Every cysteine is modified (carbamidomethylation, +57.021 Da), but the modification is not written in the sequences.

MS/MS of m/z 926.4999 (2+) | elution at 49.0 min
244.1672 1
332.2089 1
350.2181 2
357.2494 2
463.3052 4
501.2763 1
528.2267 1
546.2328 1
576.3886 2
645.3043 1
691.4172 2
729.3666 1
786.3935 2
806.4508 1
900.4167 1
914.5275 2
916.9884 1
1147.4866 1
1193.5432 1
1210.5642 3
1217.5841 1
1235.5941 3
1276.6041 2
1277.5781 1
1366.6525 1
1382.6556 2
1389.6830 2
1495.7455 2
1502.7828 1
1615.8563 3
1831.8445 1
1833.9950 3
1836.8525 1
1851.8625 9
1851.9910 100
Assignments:
| m/z | ion |
|---|---|
| 244.17 | y2+ +PK |
| 357.25 | y3+ +L |
| 1276.60 | y11+ |
| 1389.68 | y12+ +L |
| 1502.78 | y13+ +L |
| 1615.86 | y14+ +I |
| 350.22 | b3+ +HVI |
| 463.31 | b4+ +L |
| 576.39 | b5+ +L |
| 691.42 | b6+ +D |
| 806.45 | b7+ +D |
| 1235.59 | b11+ |
| 1382.66 | b12+ +F |
| 1495.75 | b13+ +I |
| 332.21 | b3-H2O+ |
| 1217.58 | b11-H2O+ |
| 1851.99 | precursor+ |
Ranking:
1. HVILLDDEGNEFILPK - 99%
Mods: none | Elemental formula: C85H134N20O26 | Calculated monoisotopic mass: 1850.9778 Da | Error: +4.0 ppm | Backbone bonds with an ion: 10 of 15 | Species: Chryseobacterium nematophagum | Residues the ladder does not order: H1-V2, E8-E11, P15-K16
Probably mixed in: NMVTGAAQMDGAILVCAATDGPMPQTR, charge 3, m/z 926.10; its peaks: y4+ 501.28, b7+ 645.30, y7+ 786.39, b12+ 1147.49

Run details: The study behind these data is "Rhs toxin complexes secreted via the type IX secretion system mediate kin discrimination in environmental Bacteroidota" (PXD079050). Sample origin: Chryseobacterium nematophagum. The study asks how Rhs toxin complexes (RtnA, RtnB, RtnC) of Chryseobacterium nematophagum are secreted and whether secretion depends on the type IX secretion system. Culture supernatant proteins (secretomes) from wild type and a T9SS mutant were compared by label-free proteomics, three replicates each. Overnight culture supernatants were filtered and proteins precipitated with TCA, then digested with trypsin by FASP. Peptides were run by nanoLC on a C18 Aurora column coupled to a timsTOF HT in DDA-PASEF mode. The sample: material: culture supernatant (secreted proteins); genotype: wild type; time: overnight culture; extract: TCA precipitation. The protease here was trypsin. Measurements were performed with timsTOF HT as the instrument.